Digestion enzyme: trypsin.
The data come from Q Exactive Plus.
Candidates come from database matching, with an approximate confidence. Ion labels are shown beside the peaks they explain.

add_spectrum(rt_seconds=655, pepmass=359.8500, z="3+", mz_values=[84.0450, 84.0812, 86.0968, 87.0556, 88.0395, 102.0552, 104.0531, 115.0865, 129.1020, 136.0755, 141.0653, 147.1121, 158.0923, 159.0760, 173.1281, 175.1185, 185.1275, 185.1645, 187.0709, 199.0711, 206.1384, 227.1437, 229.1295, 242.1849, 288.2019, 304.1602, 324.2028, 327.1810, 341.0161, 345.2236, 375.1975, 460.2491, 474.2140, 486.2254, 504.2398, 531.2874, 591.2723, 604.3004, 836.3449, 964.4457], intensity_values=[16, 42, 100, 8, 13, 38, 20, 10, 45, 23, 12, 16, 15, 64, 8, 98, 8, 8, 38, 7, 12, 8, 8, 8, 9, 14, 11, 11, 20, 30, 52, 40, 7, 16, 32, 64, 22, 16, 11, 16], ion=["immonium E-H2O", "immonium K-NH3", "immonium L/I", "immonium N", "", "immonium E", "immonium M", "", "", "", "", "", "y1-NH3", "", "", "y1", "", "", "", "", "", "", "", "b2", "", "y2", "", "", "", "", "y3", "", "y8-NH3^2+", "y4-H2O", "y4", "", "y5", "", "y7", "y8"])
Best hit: LKNMSEAER
Probability correct: 99%
Close rivals: none found
Mods: none
Elemental formula: C43H76N14O16S
Theoretical neutral mass: 1076.5284 Da
Precursor error: -0.3 ppm
Explained intensity: 52%
Cleavages seen: 7 of 8
Measured neutral mass: 1076.528 Da
Residues the ladder does not order: N3-M4